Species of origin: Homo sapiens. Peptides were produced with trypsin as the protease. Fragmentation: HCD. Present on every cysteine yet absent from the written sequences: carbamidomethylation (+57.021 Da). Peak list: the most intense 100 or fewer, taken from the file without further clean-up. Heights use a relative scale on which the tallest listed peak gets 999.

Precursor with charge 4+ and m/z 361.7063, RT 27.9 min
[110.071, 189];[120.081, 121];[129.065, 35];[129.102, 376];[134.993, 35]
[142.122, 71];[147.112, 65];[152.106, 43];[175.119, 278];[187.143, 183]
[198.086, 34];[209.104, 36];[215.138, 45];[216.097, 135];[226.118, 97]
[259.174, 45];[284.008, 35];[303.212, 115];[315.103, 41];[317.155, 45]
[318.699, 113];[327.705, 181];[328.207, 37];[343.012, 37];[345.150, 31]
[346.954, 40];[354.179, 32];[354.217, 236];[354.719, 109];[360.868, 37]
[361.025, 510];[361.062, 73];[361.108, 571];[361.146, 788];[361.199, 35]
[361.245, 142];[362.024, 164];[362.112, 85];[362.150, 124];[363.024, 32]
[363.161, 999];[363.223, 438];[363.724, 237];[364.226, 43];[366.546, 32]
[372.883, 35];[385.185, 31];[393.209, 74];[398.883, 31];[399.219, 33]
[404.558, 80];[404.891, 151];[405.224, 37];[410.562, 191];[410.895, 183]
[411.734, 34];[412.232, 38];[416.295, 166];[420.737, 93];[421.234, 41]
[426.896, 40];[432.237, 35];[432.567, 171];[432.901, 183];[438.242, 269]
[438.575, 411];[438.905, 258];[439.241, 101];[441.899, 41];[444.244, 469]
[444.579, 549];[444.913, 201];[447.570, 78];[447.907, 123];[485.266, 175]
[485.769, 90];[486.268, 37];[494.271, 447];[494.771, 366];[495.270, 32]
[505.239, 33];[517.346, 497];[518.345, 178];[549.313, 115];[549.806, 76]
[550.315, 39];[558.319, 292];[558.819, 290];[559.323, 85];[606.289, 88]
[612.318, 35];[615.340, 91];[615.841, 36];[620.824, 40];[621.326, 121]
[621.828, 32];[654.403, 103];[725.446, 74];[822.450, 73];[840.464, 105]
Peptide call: LTNKFDAHTIKR
P(correct): 99%
PTMs: none
Calculated mass: 1442.7994 Da
Precursor error: -2.3 ppm
Matched intensity: 47%
Cleavages seen: 11 of 11
Measured neutral mass: 1442.796 Da
Peaks accounted for:
444.579,y11+++ iso1
517.346,y4+
444.244,y11+++
494.271,y8++
494.771,y8++ iso1
558.319,y9++
558.819,y9++ iso1
175.119,y1+
354.217,y6-H2O++
444.913,y11+++ iso2
410.562,y10+++
110.071,Imm-H
410.895,y10+++ iso1
187.143,a2+
327.705,y5++
518.345,y4+ iso1
485.266,y8-H2O++
416.295,y3+
216.097,TN internal
120.081,Imm-F
303.212,y2+
549.313,y9-H2O++
318.699,y5-H2O++
354.719,y6-H2O++ iso1
840.464,y7+
654.403,y5+
420.737,y7++
615.340,y10++
485.769,y8-H2O++ iso1
559.323,y9++ iso2
549.806,y9-NH3++
725.446,y6+
822.450,y7-H2O+
215.138,b2+
259.174,y4++
421.234,y7++ iso1
486.268,y8-H2O++ iso2
328.207,y5++ iso1
209.104,AH internal
615.841,y10++ iso1
411.734,y7-H2O++
198.086,TN-H2O internal
505.239,NKFD internal
495.270,y8++ iso2